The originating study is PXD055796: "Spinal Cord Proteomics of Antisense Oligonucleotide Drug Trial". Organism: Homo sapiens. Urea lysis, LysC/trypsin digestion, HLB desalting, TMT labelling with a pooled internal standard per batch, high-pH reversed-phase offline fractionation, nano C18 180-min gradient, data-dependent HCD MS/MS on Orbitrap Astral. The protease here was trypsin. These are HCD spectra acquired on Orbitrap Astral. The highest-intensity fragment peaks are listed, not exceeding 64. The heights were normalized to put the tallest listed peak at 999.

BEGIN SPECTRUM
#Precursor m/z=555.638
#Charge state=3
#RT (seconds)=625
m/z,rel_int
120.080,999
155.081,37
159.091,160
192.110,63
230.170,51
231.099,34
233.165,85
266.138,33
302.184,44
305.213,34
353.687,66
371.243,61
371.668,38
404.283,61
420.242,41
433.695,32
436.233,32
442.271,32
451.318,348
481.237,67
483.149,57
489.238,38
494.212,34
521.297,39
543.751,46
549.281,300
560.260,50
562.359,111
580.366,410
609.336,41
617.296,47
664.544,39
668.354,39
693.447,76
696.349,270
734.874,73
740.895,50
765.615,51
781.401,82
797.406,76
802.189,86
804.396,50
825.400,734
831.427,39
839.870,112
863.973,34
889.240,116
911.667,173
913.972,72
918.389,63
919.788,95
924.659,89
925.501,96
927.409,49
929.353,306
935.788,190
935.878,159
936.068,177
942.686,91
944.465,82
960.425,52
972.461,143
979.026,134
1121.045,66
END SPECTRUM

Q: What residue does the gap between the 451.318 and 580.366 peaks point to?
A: The separation is 129.048, consistent with glutamate (E) at residue mass 129.043.

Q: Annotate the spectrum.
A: 451.318 = y1 +K[+304.2071], 580.366 = y2 +E, 693.447 = y3 +L, 420.242 = b1 +[+304.2071]-D, 549.281 = b2 +E, 696.349 = b3 +F, 825.400 = b4 +E, 972.461 = b5 +F, 562.359 = y2-H2O, 521.297 = a2, 668.354 = a3, 944.465 = a5, 120.080 = imm. F, 305.213 = intact tag

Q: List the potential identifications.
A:
  [+304.2071]-DEFEFLEK[+304.2071] [almost certain, 99%]

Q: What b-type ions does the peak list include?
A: b1, b2, b3, b4 and b5.